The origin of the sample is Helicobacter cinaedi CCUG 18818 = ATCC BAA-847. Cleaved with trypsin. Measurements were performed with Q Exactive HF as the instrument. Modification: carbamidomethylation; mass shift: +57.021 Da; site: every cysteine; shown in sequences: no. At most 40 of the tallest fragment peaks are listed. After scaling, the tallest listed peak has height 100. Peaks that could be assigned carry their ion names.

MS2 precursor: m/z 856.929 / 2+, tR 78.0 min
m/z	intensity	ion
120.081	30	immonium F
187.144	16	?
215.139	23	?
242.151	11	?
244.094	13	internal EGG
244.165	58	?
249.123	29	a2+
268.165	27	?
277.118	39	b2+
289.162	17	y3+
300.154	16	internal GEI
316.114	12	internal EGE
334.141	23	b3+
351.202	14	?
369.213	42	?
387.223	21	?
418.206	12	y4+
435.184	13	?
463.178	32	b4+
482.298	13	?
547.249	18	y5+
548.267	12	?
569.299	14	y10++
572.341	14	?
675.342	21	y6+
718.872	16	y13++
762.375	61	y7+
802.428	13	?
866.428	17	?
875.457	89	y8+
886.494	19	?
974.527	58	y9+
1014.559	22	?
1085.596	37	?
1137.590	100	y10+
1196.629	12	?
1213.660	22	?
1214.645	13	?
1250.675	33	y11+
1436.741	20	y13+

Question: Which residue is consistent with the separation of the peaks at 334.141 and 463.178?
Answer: Taking the difference yields 129.037, in agreement with glutamate (E), residue mass 129.043.

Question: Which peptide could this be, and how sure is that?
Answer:
#1 FEGEIYVLSKEEGGR [0.99]
Probable co-eluting peptide: ATITLQAQSQVNTLPK (2+), giving y2+ 244.17, b4+ 387.22, y5+ 572.34, y8+ 886.49, y9+ 1014.56, y10+ 1085.60, y11+ 1213.66